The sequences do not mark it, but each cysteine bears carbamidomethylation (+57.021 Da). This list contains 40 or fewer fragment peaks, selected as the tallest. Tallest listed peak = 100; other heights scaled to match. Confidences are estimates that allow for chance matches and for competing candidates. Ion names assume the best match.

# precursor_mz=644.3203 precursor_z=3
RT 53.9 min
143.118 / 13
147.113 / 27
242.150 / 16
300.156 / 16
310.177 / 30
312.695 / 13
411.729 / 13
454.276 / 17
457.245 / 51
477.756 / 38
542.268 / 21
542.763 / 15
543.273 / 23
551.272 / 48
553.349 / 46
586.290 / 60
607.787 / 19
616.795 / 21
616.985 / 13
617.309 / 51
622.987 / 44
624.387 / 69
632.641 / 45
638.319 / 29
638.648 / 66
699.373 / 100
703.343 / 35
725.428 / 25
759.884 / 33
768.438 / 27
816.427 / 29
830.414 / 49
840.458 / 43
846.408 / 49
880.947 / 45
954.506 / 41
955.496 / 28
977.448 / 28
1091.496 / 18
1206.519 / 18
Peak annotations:
- 147.113: y1 +K
- 310.177: y2 +Y
- 457.245: y3 +F
- 586.290: y4 +E
- 699.373: y5 +L
- 830.414: y6 +M
- 977.448: y7 +M[+15.9949]
- 1091.496: y8 +N
- 1206.519: y9 +D
- 454.276: b4
- 553.349: b5 +V
- 624.387: b6 +A
- 312.695: b6^2+
- 725.428: b7 +T
- 840.458: b8 +D
- 954.506: b9 +N
- 477.756: b9^2+
- 551.272: b10^2+ +M[+15.9949]
- 616.795: b11^2+ +M
- 411.729: b8-18^2+
- 542.268: b10-18^2+
- 542.763: b10-17^2+
- 607.787: b11-18^2+
- 622.987: p-64^3+
- 638.319: p-18^3+
- 638.648: p-17^3+
Likeliest peptide: RPLSVATDNM[+15.9949]MLEFYK
Estimated confidence: weak, 50%
Other possibilities: RPLSVATDNMM[+15.9949]LEFYK [weak, 45%]
The fragments leave the site open.
Organism: Homo sapiens
Measured neutral mass: 1929.939 Da

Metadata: Source species: Homo sapiens. Digest: trypsin. Fragmentation technique: HCD.